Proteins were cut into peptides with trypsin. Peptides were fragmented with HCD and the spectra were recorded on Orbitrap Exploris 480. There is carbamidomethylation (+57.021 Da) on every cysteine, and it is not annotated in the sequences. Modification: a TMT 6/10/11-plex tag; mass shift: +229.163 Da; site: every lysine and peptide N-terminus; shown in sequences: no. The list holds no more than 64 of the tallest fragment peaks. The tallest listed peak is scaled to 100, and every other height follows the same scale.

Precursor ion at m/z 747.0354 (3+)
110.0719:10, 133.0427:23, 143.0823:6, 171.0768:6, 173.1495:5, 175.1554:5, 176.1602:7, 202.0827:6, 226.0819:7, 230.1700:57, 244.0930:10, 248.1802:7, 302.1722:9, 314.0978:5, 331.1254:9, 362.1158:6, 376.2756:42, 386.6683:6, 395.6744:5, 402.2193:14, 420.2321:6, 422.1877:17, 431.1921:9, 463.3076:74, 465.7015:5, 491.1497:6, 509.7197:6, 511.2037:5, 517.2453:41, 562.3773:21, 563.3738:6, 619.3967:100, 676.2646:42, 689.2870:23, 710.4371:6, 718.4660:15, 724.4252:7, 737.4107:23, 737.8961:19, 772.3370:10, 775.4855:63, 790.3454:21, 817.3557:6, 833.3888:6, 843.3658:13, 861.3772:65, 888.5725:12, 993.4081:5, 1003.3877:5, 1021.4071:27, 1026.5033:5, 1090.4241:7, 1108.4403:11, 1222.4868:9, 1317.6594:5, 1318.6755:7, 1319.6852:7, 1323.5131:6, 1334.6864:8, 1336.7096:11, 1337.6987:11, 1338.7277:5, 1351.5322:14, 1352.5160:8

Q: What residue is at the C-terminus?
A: That is lysine (K).

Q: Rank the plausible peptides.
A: {"GDN(+0.98)GDTACSNEIGVGVSK": "99%"}

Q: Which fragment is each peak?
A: 376.2756 y1 +K | 463.3076 y2 +S | 562.3773 y3 +V | 619.3967 y4 +G | 718.4660 y5 +V | 775.4855 y6 +G | 888.5725 y7 +I | 402.2193 b2 +GD | 517.2453 b3 +N(+0.98) | 689.2870 b5 +GD | 790.3454 b6 +T | 861.3772 b7 +A | 1021.4071 b8 +C | 1108.4403 b9 +S | 1222.4868 b10 +N | 1351.5322 b11 +E | 772.3370 b6-H2O | 843.3658 b7-H2O | 1003.3877 b8-H2O | 1090.4241 b9-H2O | 833.3888 a7 | 993.4081 a8 | 202.0827 int(SN) | 226.0819 int(NE-H2O) | 244.0930 int(NE) | 331.1254 int(SNE) | 362.1158 int(CSN) | 133.0427 Imm-C(cam) | 230.1700 cleaved tag